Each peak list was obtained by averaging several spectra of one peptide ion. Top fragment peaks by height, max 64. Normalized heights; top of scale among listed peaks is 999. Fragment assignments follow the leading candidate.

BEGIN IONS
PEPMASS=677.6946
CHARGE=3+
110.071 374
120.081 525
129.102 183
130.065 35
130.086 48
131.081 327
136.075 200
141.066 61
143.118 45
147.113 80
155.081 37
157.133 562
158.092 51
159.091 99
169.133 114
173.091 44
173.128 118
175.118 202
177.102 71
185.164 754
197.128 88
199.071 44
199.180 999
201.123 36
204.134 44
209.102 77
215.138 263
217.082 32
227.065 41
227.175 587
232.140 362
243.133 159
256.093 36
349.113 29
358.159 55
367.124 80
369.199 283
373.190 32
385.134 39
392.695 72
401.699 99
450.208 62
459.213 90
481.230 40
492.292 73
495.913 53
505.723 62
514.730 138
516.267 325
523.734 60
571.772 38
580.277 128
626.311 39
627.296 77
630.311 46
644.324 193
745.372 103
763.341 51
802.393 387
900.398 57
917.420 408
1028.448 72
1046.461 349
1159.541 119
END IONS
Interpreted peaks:
mz,ion
175.118,y1
232.140,y2
369.199,y3
516.267,y4
644.324,y5
745.372,y6
373.190,y6(2+)
802.393,y7
401.699,y7(2+)
917.420,y8
459.213,y8(2+)
1046.461,y9
523.734,y9(2+)
1159.541,y10
580.277,y10(2+)
158.092,y1-NH3
627.296,y5-NH3
392.695,y7-H2O(2+)
900.398,y8-NH3
450.208,y8-H2O(2+)
1028.448,y9-H2O
514.730,y9-H2O(2+)
197.128,b2-CH4SO
199.180,internal LL-CO
215.138,internal LE-CO
227.175,internal LL
243.133,internal LE
358.159,internal LED
110.071,immonium H
120.081,immonium F
Top hit: M[Oxidation]IKSALLVLEDGTQFHGR
ID confidence: 99%
Other possibilities: nothing close
Modified residues: oxidation on M1
Elemental formula: C89H147N25O27S
Cleavages seen: 10 of 17
Source protein: Carbamoyl phosphate synthase small chain (carA, P0A6F1)
Location: 1-18
Protein's organism: Escherichia coli
Residues the ladder does not order: M1-V8

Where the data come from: Sample organism: Escherichia coli. The experiment used HCD for fragmentation.